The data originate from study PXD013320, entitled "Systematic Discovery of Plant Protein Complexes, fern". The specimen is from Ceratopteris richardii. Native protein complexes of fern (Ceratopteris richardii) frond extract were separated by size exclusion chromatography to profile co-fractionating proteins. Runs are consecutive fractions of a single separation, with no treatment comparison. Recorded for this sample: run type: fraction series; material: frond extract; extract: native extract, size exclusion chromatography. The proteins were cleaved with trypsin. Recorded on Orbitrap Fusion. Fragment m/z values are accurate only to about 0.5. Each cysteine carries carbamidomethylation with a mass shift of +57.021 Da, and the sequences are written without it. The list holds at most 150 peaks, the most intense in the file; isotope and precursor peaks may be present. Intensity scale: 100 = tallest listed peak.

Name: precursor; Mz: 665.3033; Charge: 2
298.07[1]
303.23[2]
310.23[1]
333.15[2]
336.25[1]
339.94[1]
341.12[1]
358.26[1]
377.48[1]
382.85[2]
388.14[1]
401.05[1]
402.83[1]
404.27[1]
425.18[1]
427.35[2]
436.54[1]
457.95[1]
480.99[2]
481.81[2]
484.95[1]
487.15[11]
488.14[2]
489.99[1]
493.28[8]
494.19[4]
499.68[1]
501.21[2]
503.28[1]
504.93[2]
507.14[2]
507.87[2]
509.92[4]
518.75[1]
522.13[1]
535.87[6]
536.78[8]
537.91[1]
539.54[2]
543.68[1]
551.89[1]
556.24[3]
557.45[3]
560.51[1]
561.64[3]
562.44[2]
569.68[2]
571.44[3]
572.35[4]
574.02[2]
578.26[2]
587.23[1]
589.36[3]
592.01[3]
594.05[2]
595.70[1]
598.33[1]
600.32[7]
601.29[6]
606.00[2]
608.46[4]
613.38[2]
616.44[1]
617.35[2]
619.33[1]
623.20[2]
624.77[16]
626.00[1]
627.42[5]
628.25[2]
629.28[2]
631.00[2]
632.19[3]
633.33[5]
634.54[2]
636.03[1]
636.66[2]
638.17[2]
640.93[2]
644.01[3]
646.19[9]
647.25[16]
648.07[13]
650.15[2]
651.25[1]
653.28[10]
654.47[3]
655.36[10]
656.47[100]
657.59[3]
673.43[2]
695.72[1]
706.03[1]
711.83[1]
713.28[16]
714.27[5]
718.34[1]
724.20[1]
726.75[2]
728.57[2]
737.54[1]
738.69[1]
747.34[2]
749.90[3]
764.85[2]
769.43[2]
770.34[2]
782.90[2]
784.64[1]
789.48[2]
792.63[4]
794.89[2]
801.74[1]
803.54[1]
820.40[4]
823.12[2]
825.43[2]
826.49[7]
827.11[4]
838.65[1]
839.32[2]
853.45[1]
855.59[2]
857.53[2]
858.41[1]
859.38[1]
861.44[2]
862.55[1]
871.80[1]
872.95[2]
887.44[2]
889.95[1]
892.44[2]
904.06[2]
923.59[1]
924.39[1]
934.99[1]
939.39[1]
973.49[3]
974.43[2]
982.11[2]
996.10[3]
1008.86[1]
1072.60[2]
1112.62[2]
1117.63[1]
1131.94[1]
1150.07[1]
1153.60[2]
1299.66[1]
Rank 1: QEVM[Oxidation]LGYSDSGK (confidence 50%) or QEVM[Oxidation]IGYSDSGK (confidence 50%)
The I/L forms fit the peaks equally well.
What each peak is (first sequence):
713.28: y7
487.15: b4-NH3
536.78: y10++
493.28: y5
826.49: y8
600.32: b5-NH3
714.27: y7 isotope
820.40: b7-NH3
973.49: y9
589.36: a5
1072.60: y10
488.14: b4-NH3 isotope
974.43: y9 isotope